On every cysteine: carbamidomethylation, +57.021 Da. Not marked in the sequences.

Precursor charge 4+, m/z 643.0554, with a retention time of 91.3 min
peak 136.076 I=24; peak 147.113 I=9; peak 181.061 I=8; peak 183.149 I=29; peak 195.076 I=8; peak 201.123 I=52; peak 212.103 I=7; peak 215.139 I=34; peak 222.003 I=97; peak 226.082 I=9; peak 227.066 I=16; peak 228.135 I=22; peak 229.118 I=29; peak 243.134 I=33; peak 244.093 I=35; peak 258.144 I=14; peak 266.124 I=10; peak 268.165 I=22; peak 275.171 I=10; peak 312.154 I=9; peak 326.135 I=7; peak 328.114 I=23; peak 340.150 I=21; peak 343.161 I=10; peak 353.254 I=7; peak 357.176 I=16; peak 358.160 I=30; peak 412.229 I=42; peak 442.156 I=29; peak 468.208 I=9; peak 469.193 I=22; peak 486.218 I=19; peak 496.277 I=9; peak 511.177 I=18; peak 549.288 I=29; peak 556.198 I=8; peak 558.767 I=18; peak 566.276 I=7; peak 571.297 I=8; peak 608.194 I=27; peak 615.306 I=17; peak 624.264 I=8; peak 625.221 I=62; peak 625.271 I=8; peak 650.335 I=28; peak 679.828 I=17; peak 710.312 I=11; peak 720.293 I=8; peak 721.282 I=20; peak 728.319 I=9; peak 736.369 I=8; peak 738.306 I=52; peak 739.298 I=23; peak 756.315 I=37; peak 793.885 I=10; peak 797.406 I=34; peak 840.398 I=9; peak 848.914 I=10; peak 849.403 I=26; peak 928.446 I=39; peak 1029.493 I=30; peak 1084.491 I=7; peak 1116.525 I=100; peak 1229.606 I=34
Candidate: NPDDGGSIVQDLEISTMFTHHQK - 99%
Modified residues: none | Theoretical neutral mass: 2568.1915 Da | Precursor mass error: +0.4 ppm | Share of listed intensity explained: 71% | Bonds covered: 17 of 22 | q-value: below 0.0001 | Protein: Phospholipase D (KK1_003054, A0A151SPP5) | Residues: 226-248 | Species: Cajanus cajan | Neutral mass: 2568.192 Da
Peak labels: [(147.11, "y1"), (195.08, "b2-NH3"), (201.12, "int. SI"), (212.10, "b2"), (215.14, "int. LE-CO"), (228.14, "int. VQ"), (229.12, "int. DL"), (243.13, "int. LE"), (244.09, "int. QD"), (258.14, "y2-NH3"), (266.12, "int. HQ"), (275.17, "y2"), (328.11, "int. PDD"), (340.15, "int. DLE-H2O"), (343.16, "int. VQD"), (357.18, "int. QDL"), (358.16, "int. DLE"), (412.23, "y3"), (442.16, "b4"), (486.22, "int. QDLE"), (549.29, "y4"), (556.20, "b6"), (558.77, "y9²⁺"), (615.31, "y10²⁺"), (625.22, "b7-H2O"), (650.34, "y5"), (679.83, "y11²⁺"), (728.32, "a8"), (736.37, "y12²⁺"), (738.31, "b8-H2O"), (756.32, "b8"), (793.89, "y13²⁺"), (797.41, "y6"), (848.91, "y14-H2O²⁺"), (849.40, "y14-NH3²⁺"), (928.45, "y7"), (1029.49, "y8"), (1116.53, "y9"), (1229.61, "y10")]

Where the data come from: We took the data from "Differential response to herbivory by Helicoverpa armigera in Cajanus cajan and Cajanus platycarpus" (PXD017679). Taxonomy: Cajanus cajan. The sample: material: leaf. The enzyme used for digestion was trypsin. Instrument | Q Exactive HF.